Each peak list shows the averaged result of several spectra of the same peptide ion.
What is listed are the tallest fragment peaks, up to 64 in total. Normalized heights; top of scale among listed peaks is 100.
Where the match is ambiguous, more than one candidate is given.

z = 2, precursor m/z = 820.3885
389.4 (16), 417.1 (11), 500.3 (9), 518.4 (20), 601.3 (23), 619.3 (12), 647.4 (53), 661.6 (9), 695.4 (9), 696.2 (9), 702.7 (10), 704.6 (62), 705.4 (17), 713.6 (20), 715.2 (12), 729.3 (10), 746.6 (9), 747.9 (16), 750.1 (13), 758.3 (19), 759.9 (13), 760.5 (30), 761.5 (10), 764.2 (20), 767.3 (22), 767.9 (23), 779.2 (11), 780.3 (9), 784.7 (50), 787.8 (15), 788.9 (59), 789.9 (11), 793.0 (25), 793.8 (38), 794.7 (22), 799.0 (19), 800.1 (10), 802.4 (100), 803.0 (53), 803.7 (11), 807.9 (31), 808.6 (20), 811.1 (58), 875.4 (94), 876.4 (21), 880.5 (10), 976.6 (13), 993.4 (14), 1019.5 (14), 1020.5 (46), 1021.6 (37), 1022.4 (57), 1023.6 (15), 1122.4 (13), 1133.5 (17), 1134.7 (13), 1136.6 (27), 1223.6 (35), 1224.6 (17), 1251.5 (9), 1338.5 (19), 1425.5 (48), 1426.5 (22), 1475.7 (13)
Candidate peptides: {"LTSDSNFDIEELEK": "99%"}
Chemical formula: C70H110N16O29; Theoretical neutral mass: 1638.7625 Da; Intensity explained: 44%; Organism: Schizosaccharomyces pombe
Annotation:
389.4 16 y3
417.1 11 b4
500.3 9 y4-H2O
518.4 20 y4
601.3 23 b6-NH3
619.3 12 ?
647.4 53 y5
661.6 9 ?
695.4 9 ?
696.2 9 ?
702.7 10 ?
704.6 62 ?
705.4 17 ?
713.6 20 y12^2+
715.2 12 ?
729.3 10 ?
746.6 9 ?
747.9 16 ?
750.1 13 ?
758.3 19 ?
759.9 13 ?
760.5 30 y6
761.5 10 y6 isotope
764.2 20 y13^2+
767.3 22 ?
767.9 23 ?
779.2 11 ?
780.3 9 ?
784.7 50 ?
787.8 15 ?
788.9 59 ?
789.9 11 ?
793.0 25 ?
793.8 38 ?
794.7 22 ?
799.0 19 ?
800.1 10 ?
802.4 100 ?
803.0 53 ?
803.7 11 ?
807.9 31 ?
808.6 20 ?
811.1 58 precursor-H2O^2+
875.4 94 y7
876.4 21 y7 isotope
880.5 10 b8
976.6 13 ?
993.4 14 b9
1019.5 14 ?
1020.5 46 ?
1021.6 37 ?
1022.4 57 y8
1023.6 15 y8 isotope
1122.4 13 b10
1133.5 17 ?
1134.7 13 ?
1136.6 27 y9
1223.6 35 y10
1224.6 17 y10 isotope
1251.5 9 b11
1338.5 19 y11
1425.5 48 y12
1426.5 22 y12 isotope
1475.7 13 b13-H2O

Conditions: Species: Schizosaccharomyces pombe. Fragmentation used: CID. Fragment masses are of low resolution, good to about 0.5 m/z.